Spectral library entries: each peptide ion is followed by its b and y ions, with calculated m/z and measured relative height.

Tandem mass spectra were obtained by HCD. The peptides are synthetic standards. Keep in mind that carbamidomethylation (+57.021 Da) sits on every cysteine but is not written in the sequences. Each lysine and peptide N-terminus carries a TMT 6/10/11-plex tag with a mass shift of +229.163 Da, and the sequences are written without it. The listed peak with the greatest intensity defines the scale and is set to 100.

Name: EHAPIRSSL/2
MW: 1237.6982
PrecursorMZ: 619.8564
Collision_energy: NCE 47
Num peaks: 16
110.071 32 imm H
132.102 5 y1
219.134 8 y2
332.684 16 b4++
359.213 66 b1
389.226 3 b5++
462.267 10 y4
467.277 7 b6++
496.272 82 b2
567.309 100 b3
575.351 5 y5
664.362 10 b4
672.404 28 y6
743.441 16 y7
777.446 9 b5
880.500 29 y8

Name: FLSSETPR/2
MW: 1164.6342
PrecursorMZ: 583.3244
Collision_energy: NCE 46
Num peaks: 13
175.119 60 y1
272.172 45 y2
373.219 21 y3
377.239 100 b1
490.323 50 b2
502.262 2 y4
577.355 44 b3
589.294 5 y5
664.387 43 b4
676.326 14 y6
789.410 15 y7
793.429 34 b5
894.477 4 b6

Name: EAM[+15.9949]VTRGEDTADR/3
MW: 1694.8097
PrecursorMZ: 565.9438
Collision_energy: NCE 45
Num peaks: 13
175.119 100 y1
290.146 5 y2
359.213 25 b1
361.183 6 y3
430.250 35 b2
460.215 19 y8++
462.231 48 y4
510.739 2 y9++
577.258 17 y5
617.800 3 b9++
676.354 1 b4
706.300 4 y6
763.322 28 y7

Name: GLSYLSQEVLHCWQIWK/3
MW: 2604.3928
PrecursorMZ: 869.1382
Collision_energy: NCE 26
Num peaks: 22
376.276 50 y1
562.355 100 y2
643.837 62 y7++
650.371 25 b4
675.439 50 y3
700.379 12 y8++
728.904 50 b11++
763.455 50 b5
803.498 50 y4
808.919 62 b12++
850.487 25 b6
901.958 25 b13++
965.988 50 b14++
978.546 12 b7
989.577 75 y5
1022.530 38 b15++
1107.588 62 b8
1149.608 88 y6
1206.657 62 b9
1286.667 38 y7
1319.741 75 b10
1399.751 12 y8

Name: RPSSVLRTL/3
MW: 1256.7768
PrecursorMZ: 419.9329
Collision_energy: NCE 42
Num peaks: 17
132.102 35 y1
193.639 45 b1++
233.150 42 y2
242.166 46 b2++
285.682 9 b3++
329.198 71 b4++
378.732 90 b5++
386.271 20 b1
389.251 72 y3
435.274 58 b6++
502.335 100 y4
601.403 39 y5
657.388 11 b4
688.435 46 y6
756.457 24 b5
775.467 32 y7
872.520 37 y8

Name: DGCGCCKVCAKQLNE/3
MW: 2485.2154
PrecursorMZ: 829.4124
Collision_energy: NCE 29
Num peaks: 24
148.060 3 y1
262.103 5 y2
345.197 100 b1
402.219 9 b2
562.249 13 b3
619.271 9 b4
648.799 46 b7++
698.333 57 b8++
774.453 12 y9++
778.348 33 b9++
779.301 12 b5
813.867 17 b10++
854.468 16 y10++
860.504 18 y5
931.541 14 y6
934.483 7 y11++
962.994 9 y12++
992.496 9 b11++
1043.009 7 y13++
1056.525 7 b12++
1071.520 50 y14++
1091.572 41 y7
1190.640 11 y8
1395.658 4 b8

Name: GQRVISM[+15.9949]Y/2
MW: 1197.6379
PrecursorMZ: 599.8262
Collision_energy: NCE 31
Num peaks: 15
182.081 39 y1
287.192 9 b1
329.117 30 y2
335.714 22 b4++
392.256 41 b5++
415.250 10 b2
416.149 29 y3
435.772 62 b6++
509.289 100 b7++
529.233 4 y4
571.351 14 b3
670.420 13 b4
783.504 24 b5
870.536 15 b6
1017.571 4 b7

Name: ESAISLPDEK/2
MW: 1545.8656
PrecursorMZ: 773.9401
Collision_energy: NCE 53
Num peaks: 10
359.213 74 b1
376.276 18 y1
446.245 100 b2
505.318 18 y2
517.282 87 b3
620.345 3 y3
630.366 26 b4
717.398 21 y4
830.482 2 y5
917.514 1 y6

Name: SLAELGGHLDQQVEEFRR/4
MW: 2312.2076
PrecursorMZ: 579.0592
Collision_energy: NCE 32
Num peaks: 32
175.119 24 y1
239.648 10 y3++
304.169 5 y4++
368.690 2 y5++
430.286 13 b2
478.288 4 y3
486.248 30 y11+++
497.780 28 b8++
501.323 32 b3
505.255 21 y12+++
524.262 44 y13+++
546.283 26 y8++
554.322 7 b9++
561.957 47 y14+++
603.797 44 y9++
607.331 4 y4
611.835 16 b10++
630.366 99 b4
660.339 74 y10++
675.864 6 b11++
713.706 5 b17+++
728.868 17 y11++
736.374 7 y5
739.894 12 b12++
743.450 14 b5
757.379 29 y12++
785.890 100 y13++
789.428 16 b13++
800.472 13 b6
842.432 23 y14++
857.493 30 b7
906.953 6 y15++

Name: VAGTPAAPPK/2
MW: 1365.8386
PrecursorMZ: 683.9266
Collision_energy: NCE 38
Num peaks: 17
329.239 33 b1
376.276 46 y1
400.276 19 b2
405.258 1 y6++
457.297 18 b3
473.328 21 y2
558.345 47 b4
570.381 100 y3
641.418 18 y4
655.398 3 b5
712.456 2 y5
726.435 24 b6
797.472 38 b7
809.508 32 y6
910.556 2 y7
967.577 4 y8
1038.615 6 y9

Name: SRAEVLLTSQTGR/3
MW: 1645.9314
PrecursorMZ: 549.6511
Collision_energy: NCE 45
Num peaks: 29
175.119 44 y1
232.140 14 y2
237.155 28 b2++
272.674 4 b3++
317.202 6 b1
333.188 17 y3
337.195 100 b4++
386.729 31 b5++
443.271 52 b6++
461.247 12 y4
473.303 3 b2
499.813 29 b7++
544.340 3 b3
548.279 41 y5
550.337 15 b8++
593.853 7 b9++
649.326 63 y6
657.883 3 b10++
673.383 28 b4
762.410 45 y7
772.451 22 b5
875.495 23 y8
885.536 20 b6
974.563 11 y9
998.620 6 b7
1099.667 1 b8
1103.605 6 y10
1174.643 7 y11
1186.699 1 b9

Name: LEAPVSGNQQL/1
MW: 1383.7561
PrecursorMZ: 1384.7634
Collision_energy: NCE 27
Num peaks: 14
343.254 14 b1
472.297 43 b2
543.334 92 b3
640.387 13 b4
646.315 13 y6
739.455 92 b5
826.487 49 b6
842.437 100 y8
883.509 25 b7
913.474 36 y9
997.552 34 b8
1042.516 8 y10
1125.610 46 b9
1253.669 60 b10

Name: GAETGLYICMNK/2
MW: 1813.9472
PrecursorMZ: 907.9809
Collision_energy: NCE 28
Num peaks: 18
358.229 22 b2
376.276 94 y1
487.271 84 b3
490.319 60 y2
588.319 42 b4
621.359 33 y3
645.341 49 b5
758.425 84 b6
781.390 94 y4
894.474 100 y5
921.488 99 b7
1034.572 93 b8
1057.537 67 y6
1194.603 29 b9
1227.643 43 y8
1328.690 37 y9
1439.686 42 b11
1457.733 35 y10